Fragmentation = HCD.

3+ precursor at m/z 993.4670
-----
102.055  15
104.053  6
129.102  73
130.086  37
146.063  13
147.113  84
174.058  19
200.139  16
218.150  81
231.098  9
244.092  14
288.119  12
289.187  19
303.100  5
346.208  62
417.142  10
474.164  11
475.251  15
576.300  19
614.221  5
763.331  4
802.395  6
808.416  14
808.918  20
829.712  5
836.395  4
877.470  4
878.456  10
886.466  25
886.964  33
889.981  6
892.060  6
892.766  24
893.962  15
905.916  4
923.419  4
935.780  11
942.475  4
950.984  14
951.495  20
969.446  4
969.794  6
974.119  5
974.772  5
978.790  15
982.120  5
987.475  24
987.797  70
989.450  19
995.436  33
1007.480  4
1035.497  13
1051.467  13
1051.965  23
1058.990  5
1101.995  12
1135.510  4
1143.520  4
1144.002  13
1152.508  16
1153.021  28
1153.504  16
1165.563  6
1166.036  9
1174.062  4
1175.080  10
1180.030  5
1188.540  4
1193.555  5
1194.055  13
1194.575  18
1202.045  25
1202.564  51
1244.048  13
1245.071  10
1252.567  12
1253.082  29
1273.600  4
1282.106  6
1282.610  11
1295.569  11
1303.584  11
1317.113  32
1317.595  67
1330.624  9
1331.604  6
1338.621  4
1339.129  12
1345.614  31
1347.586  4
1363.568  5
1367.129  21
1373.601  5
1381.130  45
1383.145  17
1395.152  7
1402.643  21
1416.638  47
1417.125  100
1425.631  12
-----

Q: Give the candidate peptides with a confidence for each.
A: [Acetyl]-MENGTGPYGEERPREVQETTVTEGAAK
Confidence in the match: 99%

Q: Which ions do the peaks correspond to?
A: 102.055 [E immonium], 104.053 [M immonium], 129.102 [y1-H2O], 130.086 [y1-NH3], 146.063 [a1], 147.113 [y1], 174.058 [b1], 200.139 [y2-H2O], 218.150 [y2], 231.098 [internal ET], 244.092 [internal EN], 288.119 [internal TEG], 289.187 [y3], 303.100 [b2], 346.208 [y4], 417.142 [b3], 474.164 [b4], 475.251 [y5], 576.300 [y6], 614.221 [b6-H2O], 808.416 [y15++], 808.918 [y15++ isotope], 877.470 [y9], 886.466 [y16++], 886.964 [y16++ isotope], 892.766 [y25+++], 935.780 [y26+++], 942.475 [y17-NH3++], 950.984 [y17++], 987.475 [p-H2O+++], 987.797 [p-NH3+++], 1035.497 [y19-NH3++], 1051.467 [b18++], 1051.965 [b18++ isotope], 1101.995 [b19++], 1143.520 [b20-H2O++], 1144.002 [b20-NH3++], 1152.508 [b20++], 1165.563 [y21-NH3++], 1174.062 [y21++], 1202.045 [b21++], 1244.048 [b22-NH3++], 1252.567 [b22++], 1317.113 [b23++], 1345.614 [b24++], 1363.568 [b12], 1381.130 [b25++], 1416.638 [b26++]